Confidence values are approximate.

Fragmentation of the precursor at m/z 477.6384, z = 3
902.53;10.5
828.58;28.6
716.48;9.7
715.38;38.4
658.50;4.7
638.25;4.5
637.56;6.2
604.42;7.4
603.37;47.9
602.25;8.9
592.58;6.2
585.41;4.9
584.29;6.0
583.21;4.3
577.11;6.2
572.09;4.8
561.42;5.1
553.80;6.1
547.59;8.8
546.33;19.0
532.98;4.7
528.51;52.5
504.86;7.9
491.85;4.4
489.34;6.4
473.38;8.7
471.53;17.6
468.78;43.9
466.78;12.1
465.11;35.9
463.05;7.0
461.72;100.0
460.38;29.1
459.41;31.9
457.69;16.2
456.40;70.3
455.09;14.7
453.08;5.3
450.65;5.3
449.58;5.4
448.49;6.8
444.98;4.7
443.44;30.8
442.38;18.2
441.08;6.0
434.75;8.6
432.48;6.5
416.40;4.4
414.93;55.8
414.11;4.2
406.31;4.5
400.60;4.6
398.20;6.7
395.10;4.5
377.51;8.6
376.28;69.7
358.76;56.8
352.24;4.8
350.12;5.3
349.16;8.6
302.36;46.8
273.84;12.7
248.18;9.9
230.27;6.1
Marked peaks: [(376.28, "y1 +K[TMT6plex]"), (546.33, "y2 +K[Acetyl]"), (273.84, "y2²⁺"), (603.37, "y3 +G"), (358.76, "y4²⁺ +I"), (602.25, "b4"), (715.38, "b5 +I"), (828.58, "b6 +I"), (414.93, "b6²⁺"), (443.44, "b7²⁺ +G"), (528.51, "b8²⁺ +K[Acetyl]"), (584.29, "b4-H2O"), (349.16, "b5-H2O²⁺"), (434.75, "b7-H2O²⁺ or b7-NH3²⁺"), (604.42, "y3 M+1")]
Top candidate: [TMT6plex]-EVGSIIGK[Acetyl]K[TMT6plex]
Match probability: 0.98
PTMs: a TMT 6/10/11-plex tag on the N-terminus, acetylation on K8 and a TMT 6/10/11-plex tag on K9
Elemental formula: C59[13C]8H117N13[15N]2O18
Theoretical neutral mass: 1429.8910 Da
Error: +1.6 ppm

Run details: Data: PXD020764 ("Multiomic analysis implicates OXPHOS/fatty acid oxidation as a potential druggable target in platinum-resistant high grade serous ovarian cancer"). The sample was prepared from Homo sapiens. Protein digestion was performed with trypsin. The instrument was Orbitrap Fusion, and the fragmentation method was CID. MS2 resolution: low (0.5 m/z tolerance).